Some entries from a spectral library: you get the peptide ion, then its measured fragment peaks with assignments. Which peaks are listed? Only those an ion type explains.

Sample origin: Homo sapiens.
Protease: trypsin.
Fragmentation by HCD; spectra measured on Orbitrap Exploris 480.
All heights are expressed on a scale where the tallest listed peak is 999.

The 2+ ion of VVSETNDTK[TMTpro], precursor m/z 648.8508
171.149 : 999 a2
187.108 : 80 internal-VS
189.087 : 248 internal-SE-CO
199.071 : 101 internal-SE-H2O
199.144 : 517 b2
213.087 : 46 internal-ET-H2O
216.098 : 103 internal-TN
217.082 : 529 internal-SE
231.098 : 50 internal-ET
268.165 : 153 b3-H2O
286.175 : 220 b3
300.118 : 166 internal-SET-H2O
305.214 : 239 cleaved tag
318.129 : 168 internal-SET
331.125 : 87 internal-TND
397.207 : 55 b4-H2O
415.221 : 67 b4
432.172 : 47 internal-SETN
451.319 : 911 y1
552.367 : 958 y2
667.394 : 719 y3
764.409 : 150 y4-NH3
781.436 : 666 y4
864.473 : 80 y5-H2O
865.460 : 122 y5-NH3
882.483 : 513 y5
1011.530 : 60 y6
1080.550 : 50 y7-H2O
1081.531 : 88 y7-NH3
1098.559 : 400 y7
Probability: 99%